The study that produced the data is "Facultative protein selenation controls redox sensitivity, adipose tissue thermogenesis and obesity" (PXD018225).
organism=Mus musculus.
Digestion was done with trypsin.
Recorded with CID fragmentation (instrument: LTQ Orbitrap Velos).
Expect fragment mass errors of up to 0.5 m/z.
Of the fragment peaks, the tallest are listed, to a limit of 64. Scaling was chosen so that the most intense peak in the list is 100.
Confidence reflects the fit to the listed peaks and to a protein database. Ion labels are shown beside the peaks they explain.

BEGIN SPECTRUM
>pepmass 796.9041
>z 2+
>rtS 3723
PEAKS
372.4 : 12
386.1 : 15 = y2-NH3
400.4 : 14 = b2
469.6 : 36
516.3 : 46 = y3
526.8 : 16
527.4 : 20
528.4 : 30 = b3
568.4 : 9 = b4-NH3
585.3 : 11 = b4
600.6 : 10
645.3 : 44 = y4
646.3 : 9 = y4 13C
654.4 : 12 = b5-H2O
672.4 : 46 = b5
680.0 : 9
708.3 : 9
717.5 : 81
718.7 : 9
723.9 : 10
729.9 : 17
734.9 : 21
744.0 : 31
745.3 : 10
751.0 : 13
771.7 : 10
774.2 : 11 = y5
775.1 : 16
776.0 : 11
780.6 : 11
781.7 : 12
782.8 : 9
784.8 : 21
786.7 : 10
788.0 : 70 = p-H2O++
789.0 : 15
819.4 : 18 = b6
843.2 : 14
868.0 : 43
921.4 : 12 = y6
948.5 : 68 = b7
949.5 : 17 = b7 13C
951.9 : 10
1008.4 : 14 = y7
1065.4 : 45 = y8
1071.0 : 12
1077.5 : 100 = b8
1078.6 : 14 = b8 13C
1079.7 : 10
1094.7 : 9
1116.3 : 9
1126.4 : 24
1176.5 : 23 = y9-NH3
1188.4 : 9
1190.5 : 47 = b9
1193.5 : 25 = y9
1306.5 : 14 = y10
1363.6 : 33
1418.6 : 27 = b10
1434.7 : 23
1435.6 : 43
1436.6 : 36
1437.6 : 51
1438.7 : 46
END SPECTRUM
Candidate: [+229.1629]-GLQGSFEELC[+125.0477]R
Reliability: high, 99%
Modified residues: a TMT 6/10/11-plex tag on the N-terminus and N-ethylmaleimide on C10
Precursor mass error: +4.3 ppm
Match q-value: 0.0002
Measured neutral mass: 1591.794 Da
Order taken from the database: none